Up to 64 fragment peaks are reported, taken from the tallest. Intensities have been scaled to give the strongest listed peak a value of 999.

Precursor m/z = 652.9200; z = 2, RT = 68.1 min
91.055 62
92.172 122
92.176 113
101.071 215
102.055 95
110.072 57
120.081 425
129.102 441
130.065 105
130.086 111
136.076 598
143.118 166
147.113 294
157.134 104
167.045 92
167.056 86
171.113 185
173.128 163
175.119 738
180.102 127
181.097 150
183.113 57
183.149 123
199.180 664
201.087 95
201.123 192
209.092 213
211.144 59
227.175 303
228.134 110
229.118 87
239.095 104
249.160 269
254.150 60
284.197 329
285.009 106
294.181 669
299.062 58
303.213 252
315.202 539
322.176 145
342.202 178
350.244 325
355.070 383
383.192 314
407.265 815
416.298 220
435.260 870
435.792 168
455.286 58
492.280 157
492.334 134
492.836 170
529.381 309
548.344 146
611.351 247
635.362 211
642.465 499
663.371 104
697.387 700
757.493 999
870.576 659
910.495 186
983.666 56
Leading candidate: ALVLFALAVIFK 90%
Mass error: -1.0 ppm; Intensity explained: 19%; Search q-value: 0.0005; From protein: Glutathione-regulated potassium-efflux system protein (VSAL_II0406, B6ER30); Taxon: Aliivibrio salmonicida; Residues the ladder does not order: A1-V3, L4-V9
Ions assigned: 120.081 F immonium, 129.102 y1-H2O, 130.086 y1-NH3, 147.113 y1, 157.134 a2, 284.197 b3, 294.181 y2, 407.265 y3

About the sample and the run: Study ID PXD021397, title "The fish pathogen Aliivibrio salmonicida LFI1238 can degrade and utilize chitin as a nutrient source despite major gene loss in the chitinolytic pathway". This one is from Aliivibrio salmonicida LFI1238. Sample conditions: strain: LFI1238; medium: minimal medium with 1% beta-chitin as sole carbon source; time: mid-exponential phase. Protease used: trypsin. MS2 spectra: HCD, acquired on Q Exactive.